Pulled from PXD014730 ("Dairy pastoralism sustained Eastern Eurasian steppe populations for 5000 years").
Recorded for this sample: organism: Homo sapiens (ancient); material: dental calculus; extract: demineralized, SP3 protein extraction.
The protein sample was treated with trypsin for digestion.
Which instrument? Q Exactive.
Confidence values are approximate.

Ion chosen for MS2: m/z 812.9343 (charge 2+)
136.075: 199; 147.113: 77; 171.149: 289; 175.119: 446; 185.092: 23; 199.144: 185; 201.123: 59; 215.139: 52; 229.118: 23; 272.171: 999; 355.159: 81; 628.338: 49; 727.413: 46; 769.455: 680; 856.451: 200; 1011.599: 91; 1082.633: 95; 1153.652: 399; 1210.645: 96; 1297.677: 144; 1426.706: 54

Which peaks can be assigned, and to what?
171.149 = a2, 175.119 = y1, 185.092 = internal-PS, 199.144 = b2, 201.123 = internal-SL, 229.118 = internal-VE, 272.171 = y2, 628.338 = y5, 727.413 = y6, 856.451 = y7, 1210.645 = y11, 1297.677 = y12, 1426.706 = y13

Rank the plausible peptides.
{"VVESGPSLEVLQDPR": "secure, 99%"}

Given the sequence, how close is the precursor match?
The theoretical value, m/z 812.9307, yields a relative error of +4.5 ppm.

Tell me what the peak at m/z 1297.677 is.
That's y12 at m/z 1297.677, in other words the last 12 residues (SGPSLEVLQDPR), charge 1+.